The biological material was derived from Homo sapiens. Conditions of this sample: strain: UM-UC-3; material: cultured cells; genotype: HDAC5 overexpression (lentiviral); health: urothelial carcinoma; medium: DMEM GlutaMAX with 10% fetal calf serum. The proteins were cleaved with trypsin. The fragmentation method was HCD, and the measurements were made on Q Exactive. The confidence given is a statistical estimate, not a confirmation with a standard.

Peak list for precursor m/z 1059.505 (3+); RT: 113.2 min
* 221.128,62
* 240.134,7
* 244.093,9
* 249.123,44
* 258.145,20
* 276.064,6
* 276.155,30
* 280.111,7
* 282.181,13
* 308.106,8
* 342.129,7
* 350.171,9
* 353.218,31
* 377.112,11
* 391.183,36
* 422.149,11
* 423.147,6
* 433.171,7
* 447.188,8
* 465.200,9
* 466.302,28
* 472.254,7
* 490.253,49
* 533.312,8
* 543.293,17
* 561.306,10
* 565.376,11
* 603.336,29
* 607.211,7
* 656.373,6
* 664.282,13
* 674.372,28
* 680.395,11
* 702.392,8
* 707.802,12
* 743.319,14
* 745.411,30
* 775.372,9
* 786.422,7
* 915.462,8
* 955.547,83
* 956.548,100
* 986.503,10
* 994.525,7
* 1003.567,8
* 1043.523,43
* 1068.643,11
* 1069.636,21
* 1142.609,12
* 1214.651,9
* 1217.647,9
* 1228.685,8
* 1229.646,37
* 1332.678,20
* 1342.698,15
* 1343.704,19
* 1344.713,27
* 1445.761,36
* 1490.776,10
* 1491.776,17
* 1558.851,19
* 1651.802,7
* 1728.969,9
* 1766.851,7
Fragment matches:
786.422  y8
915.462  y9
986.503  y10
1043.523  y11
1142.609  y12
1229.646  y13
1342.698  y14
1343.704  y14 isotope
1344.713  y14 2nd isotope
Peptide matches:
* EAQAGETEEAETVSAM(ox)ALLSVGAEQAQAAAAR [0.60]
Observed mass: 3175.493 Da
Probably co-isolated: AATFGLILDDVSLTHLTFGK/2 at m/z 1060.08, with b6 561.306, y6 702.392, y11 1217.647, y12 1332.678, y13 1445.761, y14 1558.851